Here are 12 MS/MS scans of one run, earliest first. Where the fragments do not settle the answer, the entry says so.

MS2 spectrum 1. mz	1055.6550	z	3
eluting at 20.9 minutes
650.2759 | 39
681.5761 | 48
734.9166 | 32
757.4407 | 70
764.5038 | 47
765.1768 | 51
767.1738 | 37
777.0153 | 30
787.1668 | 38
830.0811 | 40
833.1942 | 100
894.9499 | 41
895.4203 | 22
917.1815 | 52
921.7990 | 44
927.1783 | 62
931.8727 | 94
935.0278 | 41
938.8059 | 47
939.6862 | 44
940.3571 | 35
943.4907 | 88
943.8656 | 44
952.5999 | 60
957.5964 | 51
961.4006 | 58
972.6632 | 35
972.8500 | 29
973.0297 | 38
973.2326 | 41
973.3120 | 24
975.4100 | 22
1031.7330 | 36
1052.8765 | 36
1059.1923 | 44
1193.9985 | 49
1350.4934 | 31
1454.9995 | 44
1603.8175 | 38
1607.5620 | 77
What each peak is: no assignments
Proposed peptide: none found

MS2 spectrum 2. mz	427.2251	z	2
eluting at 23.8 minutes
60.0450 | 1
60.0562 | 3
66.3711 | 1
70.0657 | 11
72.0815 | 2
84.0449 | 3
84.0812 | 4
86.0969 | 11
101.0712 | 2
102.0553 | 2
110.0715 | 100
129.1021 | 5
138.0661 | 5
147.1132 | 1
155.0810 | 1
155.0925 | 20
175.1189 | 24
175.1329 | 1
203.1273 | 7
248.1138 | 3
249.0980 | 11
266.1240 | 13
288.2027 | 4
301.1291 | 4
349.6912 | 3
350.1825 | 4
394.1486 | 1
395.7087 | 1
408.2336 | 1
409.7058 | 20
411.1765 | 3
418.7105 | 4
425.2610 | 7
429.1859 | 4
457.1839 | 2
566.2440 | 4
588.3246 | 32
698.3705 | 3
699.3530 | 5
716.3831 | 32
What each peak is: no assignments
Proposed peptide: no confident match

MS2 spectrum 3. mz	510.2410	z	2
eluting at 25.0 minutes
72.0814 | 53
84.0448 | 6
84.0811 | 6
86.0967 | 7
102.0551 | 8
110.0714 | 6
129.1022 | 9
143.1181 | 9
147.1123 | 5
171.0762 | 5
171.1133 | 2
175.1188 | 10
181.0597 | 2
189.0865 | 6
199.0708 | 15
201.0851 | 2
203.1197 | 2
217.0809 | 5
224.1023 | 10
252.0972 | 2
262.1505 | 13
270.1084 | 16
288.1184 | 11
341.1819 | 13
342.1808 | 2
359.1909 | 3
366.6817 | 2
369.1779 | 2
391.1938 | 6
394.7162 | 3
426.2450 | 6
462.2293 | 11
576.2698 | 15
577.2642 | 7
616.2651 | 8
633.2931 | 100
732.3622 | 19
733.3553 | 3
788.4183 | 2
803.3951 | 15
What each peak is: y1 at 147.11, y6 at 732.36, y6++ at 366.68, y7 at 803.40, b2 at 217.08, b3 at 288.12, y1-H2O at 129.10, b2-H2O at 199.07, b3-H2O at 270.11, a1 at 102.06, a2 at 189.09, Imm-E-H2O at 84.04, Imm-K-NH3 at 84.08
Proposed peptide: ESARQDEGK (40%) / ESGLDTGGQR (10%)
The evidence is split between these peptides.

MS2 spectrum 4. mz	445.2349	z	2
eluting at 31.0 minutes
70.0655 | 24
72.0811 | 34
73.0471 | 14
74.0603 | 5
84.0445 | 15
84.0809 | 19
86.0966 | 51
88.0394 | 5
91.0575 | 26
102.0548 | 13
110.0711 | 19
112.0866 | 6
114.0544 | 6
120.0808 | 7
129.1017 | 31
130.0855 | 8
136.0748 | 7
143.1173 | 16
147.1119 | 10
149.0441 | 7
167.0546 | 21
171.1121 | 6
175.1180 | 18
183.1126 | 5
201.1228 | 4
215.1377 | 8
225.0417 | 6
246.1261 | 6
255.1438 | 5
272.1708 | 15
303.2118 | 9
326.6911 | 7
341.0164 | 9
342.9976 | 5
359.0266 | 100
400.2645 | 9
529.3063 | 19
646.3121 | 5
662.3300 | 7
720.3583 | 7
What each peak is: y1 at 147.11, b6 at 646.31, y1-H2O at 129.10, y1-NH3 at 130.09, Imm-P at 70.07, Imm-T at 74.06, Imm-E-H2O at 84.04, Imm-K-NH3 at 84.08, Imm-E at 102.05
Proposed peptide: KESATEPK (35%)

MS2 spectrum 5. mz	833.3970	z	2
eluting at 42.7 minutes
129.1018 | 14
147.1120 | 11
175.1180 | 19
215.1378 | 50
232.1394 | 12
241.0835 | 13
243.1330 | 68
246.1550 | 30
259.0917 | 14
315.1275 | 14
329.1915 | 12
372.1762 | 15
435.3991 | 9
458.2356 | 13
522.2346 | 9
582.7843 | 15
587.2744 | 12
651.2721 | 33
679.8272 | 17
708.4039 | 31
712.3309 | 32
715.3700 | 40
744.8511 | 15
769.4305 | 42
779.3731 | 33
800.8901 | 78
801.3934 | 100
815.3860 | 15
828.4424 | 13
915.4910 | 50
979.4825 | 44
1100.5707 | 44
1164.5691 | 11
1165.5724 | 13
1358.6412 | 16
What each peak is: no assignments
Proposed peptide: unassigned

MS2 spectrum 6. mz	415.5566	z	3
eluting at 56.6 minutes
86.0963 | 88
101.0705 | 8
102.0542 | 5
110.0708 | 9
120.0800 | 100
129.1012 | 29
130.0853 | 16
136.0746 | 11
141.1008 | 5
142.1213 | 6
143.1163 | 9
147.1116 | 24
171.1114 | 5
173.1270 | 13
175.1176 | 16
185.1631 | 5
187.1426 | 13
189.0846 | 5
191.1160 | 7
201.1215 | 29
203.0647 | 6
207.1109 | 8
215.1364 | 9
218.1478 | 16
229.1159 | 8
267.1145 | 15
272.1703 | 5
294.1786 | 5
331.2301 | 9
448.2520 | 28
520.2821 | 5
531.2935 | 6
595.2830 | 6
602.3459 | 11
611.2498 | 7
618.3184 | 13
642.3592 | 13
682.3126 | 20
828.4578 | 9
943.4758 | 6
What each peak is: no assignments
Proposed peptide: unidentified

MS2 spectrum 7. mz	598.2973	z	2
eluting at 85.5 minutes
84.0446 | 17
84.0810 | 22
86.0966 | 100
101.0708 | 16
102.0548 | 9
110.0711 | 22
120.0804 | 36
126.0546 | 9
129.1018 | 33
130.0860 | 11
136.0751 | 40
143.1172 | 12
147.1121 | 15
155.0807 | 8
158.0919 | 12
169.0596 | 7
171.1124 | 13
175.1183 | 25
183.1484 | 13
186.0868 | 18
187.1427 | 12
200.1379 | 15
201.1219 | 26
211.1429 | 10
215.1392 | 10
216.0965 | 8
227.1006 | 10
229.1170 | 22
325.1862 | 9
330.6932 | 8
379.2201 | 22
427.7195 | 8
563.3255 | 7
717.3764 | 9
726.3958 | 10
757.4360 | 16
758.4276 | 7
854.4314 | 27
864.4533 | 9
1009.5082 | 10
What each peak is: no assignments
Proposed peptide: no reliable match

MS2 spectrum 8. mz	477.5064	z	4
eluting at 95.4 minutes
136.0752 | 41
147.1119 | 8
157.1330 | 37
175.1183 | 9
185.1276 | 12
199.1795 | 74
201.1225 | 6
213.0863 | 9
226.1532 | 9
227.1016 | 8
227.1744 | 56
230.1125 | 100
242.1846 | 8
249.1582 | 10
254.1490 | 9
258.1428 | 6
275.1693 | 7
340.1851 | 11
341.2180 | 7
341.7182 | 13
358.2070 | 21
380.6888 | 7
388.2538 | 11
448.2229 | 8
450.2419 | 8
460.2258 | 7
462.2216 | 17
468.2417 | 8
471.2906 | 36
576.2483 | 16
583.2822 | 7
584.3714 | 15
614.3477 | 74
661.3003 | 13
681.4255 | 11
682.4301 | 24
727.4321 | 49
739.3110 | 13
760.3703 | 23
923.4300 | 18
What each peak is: no assignments
Proposed peptide: unidentified

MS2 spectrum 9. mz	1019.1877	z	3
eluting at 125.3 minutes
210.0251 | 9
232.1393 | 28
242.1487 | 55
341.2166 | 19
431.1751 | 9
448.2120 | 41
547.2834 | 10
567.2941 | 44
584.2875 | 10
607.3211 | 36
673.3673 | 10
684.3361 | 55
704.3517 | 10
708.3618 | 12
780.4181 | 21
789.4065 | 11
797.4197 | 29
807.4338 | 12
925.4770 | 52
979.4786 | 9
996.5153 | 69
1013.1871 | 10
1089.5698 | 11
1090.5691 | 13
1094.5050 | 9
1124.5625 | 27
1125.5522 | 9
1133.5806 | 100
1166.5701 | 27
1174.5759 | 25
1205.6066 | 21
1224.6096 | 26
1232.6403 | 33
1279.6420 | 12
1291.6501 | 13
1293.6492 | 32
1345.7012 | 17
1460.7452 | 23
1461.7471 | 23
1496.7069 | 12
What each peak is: no assignments
Proposed peptide: no confident match
Some peaks fit a peptide that may have been co-isolated: LQVEHTVTEEITDVDLVHAQIHVSEGR, charge 3, m/z 1018.86; its peaks: y2 at 232.14, b2 at 242.15, b3 at 341.22, y4 at 448.21, y5 at 547.28, b5 at 607.32, b7 at 807.43, y9 at 996.52, y10 at 1133.58, b10 at 1166.57

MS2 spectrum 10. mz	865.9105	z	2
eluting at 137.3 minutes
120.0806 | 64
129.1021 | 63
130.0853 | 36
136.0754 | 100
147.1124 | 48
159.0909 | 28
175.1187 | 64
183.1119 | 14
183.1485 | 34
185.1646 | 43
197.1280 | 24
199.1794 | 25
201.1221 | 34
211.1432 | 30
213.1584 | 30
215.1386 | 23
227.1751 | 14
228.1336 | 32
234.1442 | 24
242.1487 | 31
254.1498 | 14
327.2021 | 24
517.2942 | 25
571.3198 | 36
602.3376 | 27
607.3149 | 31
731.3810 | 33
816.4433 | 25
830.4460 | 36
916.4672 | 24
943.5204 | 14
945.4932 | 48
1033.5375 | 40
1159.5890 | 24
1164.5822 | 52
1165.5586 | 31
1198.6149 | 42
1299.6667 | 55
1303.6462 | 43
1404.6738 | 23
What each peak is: no assignments
Proposed peptide: no reliable match

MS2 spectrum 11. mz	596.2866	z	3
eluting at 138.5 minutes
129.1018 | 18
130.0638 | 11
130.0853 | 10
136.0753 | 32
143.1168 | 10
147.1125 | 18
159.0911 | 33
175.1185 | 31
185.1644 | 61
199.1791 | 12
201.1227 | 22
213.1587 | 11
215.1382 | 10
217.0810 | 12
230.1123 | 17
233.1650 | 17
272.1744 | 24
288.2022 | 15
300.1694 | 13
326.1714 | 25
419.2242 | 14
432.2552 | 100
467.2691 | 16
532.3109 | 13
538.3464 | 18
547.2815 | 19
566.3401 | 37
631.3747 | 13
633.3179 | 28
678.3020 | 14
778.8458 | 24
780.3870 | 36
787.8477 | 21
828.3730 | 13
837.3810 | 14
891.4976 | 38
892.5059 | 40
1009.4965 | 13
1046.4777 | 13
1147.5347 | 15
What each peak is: no assignments
Proposed peptide: unidentified

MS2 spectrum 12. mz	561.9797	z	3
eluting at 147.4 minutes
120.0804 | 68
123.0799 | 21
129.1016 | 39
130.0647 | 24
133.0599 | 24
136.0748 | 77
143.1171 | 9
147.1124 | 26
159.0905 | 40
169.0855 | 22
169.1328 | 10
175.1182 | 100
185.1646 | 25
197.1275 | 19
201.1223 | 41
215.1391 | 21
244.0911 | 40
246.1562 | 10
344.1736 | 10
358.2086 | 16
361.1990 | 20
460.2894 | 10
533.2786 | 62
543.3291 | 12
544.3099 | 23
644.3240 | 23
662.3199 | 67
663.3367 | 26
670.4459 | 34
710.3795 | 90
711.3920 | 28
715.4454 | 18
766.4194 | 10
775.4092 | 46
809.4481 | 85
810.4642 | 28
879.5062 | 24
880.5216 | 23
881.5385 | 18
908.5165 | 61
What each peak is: no assignments
Proposed peptide: no reliable match

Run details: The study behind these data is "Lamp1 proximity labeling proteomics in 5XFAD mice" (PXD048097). The origin of the sample is Mus musculus. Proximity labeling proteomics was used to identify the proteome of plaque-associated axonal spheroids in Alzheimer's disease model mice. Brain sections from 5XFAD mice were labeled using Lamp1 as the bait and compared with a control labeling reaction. Sample conditions: treatment: proximity labeling with Lamp1 bait. The digest was prepared with trypsin. How were the spectra acquired? On Q Exactive, using HCD.